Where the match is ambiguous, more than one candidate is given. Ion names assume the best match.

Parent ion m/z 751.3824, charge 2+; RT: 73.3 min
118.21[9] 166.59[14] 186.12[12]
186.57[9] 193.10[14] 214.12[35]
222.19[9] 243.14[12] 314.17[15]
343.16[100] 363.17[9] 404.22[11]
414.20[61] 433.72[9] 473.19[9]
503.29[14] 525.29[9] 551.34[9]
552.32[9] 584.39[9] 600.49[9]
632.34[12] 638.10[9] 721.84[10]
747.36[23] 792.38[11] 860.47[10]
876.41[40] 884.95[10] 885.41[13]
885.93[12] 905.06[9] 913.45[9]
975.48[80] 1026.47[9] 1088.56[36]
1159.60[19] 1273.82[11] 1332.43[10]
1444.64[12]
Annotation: 404.22 = y3, 503.29 = y4, 632.34 = y5, 747.36 = y6, 876.41 = y7, 975.48 = y8, 1088.56 = y9, 1159.60 = y10, 214.12 = b2, 343.16 = b3, 414.20 = b4, 186.12 = a2, 243.14 = internal LE, 314.17 = internal LEA, 473.19 = internal VEDE
Call: [+43.0058]-GLEAIVEDEVTQR
Match confidence: almost certain
Could also be: -
PTMs: carbamylation on the N-terminus | Molecular formula: C62H104N18O25 | Monoisotopic mass: 1500.7420 Da | Explained intensity: 66% | Bonds covered: 9 of 12 | Species: Homo sapiens | Precursor neutral mass: 1500.750 Da

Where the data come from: Organism(s): Homo sapiens. Experimental condition: clinical group: histologically normal; time: adult; material: kidney; extract: basic reversed-phase peptide fractionation; method: basic reversed-phase fractionation, LTQ Orbitrap Velos; fraction: 24. enzyme=trypsin. Fragmentation | HCD.